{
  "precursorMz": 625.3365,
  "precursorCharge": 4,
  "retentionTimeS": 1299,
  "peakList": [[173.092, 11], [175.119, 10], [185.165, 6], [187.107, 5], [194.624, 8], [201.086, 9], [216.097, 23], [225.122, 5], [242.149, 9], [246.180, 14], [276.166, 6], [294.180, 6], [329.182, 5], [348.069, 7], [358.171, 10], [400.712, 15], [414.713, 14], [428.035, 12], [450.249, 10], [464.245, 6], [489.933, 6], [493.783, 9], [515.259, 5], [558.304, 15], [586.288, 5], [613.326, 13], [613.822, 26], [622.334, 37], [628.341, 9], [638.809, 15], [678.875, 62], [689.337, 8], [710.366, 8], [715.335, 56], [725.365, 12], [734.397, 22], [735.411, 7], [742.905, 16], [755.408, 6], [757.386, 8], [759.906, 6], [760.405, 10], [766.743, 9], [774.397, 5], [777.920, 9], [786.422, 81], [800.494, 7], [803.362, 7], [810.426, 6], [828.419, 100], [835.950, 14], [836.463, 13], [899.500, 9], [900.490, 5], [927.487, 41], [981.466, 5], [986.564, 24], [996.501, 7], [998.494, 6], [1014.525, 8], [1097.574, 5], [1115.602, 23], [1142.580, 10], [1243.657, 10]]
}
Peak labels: a2 173.092; int VS 187.107; b2 201.086; int SQ 216.097; int QL 242.149; y2 246.180; int SQL 329.182; b6++ 358.171; b7++ 414.713; b8++ 464.245; y9++ 493.783; int EQRT 515.259; y10++ 558.304; b5 586.288; y11-H2O++ 613.326; y11-NH3++ 613.822; y11++ 622.334; y12++ 678.875; b6 715.335; y13-NH3++ 734.397; y13++ 742.905; y20+++ 766.743; y14++ 786.422; y7 800.494; b7 828.419; y15++ 835.950; b8 927.487; y9 986.564; b9-H2O 996.501; b9 1014.525; y10 1115.602; b10 1142.580; y11 1243.657
Proposed sequence: AEQRTELVSQLQEGEIREGVVK (confidence 99%)
Modified residues: none | Formula: C105H180N32O38 | Mass error: +1.3 ppm | Intensity explained: 74% | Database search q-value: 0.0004 | Source protein: 30S ribosomal protein S1 (CCNA_03702, A0A0H3CCW5) | Organism: Caulobacter vibrioides

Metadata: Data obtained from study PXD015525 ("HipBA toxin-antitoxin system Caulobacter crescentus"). Source species: Caulobacter vibrioides NA1000. Conditions of this sample: strain: NA1000; material: cells; genotype: wild type; time: exponential phase; medium: PYE; extract: SCX fraction, IMAC phosphopeptide enrichment. Protease for the digest: trypsin. For these measurements the instrument was Q Exactive and fragmentation was done by HCD.